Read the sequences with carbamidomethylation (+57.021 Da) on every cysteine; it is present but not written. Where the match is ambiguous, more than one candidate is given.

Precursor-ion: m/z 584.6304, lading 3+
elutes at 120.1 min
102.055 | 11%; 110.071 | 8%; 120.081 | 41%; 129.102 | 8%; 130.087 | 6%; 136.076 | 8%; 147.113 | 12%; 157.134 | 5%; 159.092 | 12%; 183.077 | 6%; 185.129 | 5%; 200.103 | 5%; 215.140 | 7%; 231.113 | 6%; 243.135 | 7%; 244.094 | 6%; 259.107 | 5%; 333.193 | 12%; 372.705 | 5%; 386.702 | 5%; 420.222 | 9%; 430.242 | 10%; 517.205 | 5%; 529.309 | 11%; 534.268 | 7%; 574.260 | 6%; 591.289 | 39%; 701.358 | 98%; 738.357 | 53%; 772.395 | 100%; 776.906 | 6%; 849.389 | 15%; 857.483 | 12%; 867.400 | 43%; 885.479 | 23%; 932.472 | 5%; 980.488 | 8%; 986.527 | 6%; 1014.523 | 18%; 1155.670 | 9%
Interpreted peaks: [(102.055, "imm E"), (120.081, "imm F"), (129.102, "y1-H2O"), (130.087, "y1-NH3"), (147.113, "y1"), (157.134, "internal AL-CO"), (159.092, "imm W"), (185.129, "internal AL"), (215.140, "internal LE-CO"), (243.135, "internal LE"), (244.094, "internal GDA"), (333.193, "y2"), (386.702, "b8++"), (420.222, "y3"), (430.242, "b4"), (529.309, "b5"), (534.268, "y4"), (574.260, "y5-NH3"), (591.289, "y5"), (701.358, "b7"), (738.357, "y6"), (772.395, "b8"), (849.389, "y7-H2O"), (857.483, "a9"), (867.400, "y7"), (885.479, "b9"), (980.488, "y8"), (986.527, "a10"), (1014.523, "b10")]
Peptide: SRSVVGDALEFGNSWK
Confidence in the match: 99%
Mods: none
Molecular formula: C77H118N22O25
Bond coverage: 11 of 15
Protein: Mucin-5B (MUC5B, Q9HC84)
Protein positions: 1041-1056
Neutral mass: 1750.869 Da

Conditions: organism=Homo sapiens. Recorded for this sample: material: stimulated saliva; extract: LysC and trypsin digest; method: nano-LC C18 reversed phase, Q Exactive HF, top12 DDA HCD. The proteins had been digested by trypsin. The spectra were recorded with HCD fragmentation.